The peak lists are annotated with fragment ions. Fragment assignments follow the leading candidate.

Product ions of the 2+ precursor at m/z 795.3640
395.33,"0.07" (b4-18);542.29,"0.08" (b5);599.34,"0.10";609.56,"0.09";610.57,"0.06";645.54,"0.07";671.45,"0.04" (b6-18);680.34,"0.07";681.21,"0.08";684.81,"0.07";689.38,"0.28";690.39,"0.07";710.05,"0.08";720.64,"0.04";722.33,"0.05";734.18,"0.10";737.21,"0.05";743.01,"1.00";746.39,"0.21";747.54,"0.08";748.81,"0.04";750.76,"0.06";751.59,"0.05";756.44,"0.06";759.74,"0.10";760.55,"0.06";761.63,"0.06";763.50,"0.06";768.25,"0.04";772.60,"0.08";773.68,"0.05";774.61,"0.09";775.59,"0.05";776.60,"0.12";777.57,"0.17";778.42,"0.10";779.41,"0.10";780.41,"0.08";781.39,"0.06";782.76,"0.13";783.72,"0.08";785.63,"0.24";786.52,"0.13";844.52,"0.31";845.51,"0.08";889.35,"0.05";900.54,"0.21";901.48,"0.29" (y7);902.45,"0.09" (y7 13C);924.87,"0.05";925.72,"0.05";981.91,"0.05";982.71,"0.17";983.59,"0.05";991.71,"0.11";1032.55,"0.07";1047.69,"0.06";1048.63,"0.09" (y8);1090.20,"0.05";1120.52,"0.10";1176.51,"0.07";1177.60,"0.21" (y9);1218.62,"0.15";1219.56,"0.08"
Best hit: DPTVEFPPD[Carbamidomethyl]LC[Carbamidomethyl]SR [very low, 20%]; DPTVE[Carbamidomethyl]FPPDLC[Carbamidomethyl]SR [very low, 5%]
Localization is not certain.

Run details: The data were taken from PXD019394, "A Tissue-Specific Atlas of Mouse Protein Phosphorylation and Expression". The sample derives from Mus musculus. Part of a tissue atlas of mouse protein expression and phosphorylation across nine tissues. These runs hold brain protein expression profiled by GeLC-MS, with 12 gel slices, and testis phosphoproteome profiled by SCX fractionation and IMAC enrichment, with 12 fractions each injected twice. Experimental condition: run type: fraction series; material: brain; extract: whole proteome, in-gel tryptic digest; fraction: 1. Proteins were subjected to digestion with trypsin. Acquisition details: instrument LTQ Orbitrap, fragmentation CID. Fragment m/z values are accurate only to about 0.5.